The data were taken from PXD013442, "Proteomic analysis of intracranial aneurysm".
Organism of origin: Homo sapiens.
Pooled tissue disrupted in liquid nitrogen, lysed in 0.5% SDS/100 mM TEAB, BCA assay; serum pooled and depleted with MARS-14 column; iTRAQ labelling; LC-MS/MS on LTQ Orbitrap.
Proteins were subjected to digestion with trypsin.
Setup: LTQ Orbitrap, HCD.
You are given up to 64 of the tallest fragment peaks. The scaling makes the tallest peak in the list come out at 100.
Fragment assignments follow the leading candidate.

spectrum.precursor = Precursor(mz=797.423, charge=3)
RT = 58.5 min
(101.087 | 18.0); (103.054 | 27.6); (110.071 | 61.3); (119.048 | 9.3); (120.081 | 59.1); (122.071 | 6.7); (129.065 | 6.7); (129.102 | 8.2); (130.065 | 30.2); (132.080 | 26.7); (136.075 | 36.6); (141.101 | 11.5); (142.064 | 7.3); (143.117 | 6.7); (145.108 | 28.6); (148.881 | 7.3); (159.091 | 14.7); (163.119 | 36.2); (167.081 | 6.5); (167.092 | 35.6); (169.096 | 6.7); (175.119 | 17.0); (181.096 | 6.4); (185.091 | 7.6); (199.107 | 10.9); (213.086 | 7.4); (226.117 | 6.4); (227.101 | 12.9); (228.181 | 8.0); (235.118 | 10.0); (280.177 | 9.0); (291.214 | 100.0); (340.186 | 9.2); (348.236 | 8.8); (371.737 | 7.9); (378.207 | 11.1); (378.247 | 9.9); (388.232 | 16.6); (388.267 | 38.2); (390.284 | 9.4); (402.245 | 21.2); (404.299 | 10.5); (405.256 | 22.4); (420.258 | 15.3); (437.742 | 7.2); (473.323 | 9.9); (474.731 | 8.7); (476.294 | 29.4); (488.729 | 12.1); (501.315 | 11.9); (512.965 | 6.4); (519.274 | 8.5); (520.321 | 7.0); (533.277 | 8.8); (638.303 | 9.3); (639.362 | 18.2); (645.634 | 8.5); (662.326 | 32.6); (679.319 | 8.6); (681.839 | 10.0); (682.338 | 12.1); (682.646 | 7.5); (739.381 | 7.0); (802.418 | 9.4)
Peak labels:
  110.071 imm H
  120.081 imm F
  136.075 imm Y
  145.108 intact tag
  291.214 y1
  340.186 int PEL
  378.207 b4^2
  388.232 y2-NH3
  405.256 y2
  476.294 y3
  533.277 b6^2
  639.362 y4
  681.839 b9^2
  682.338 b9^2+i
  802.418 y5
Peptide call: [iTRAQ4plex]-RH[Carbamidomethyl]PYFYAPELLYYANK[iTRAQ4plex] 70%
Measured neutral mass: 2389.247 Da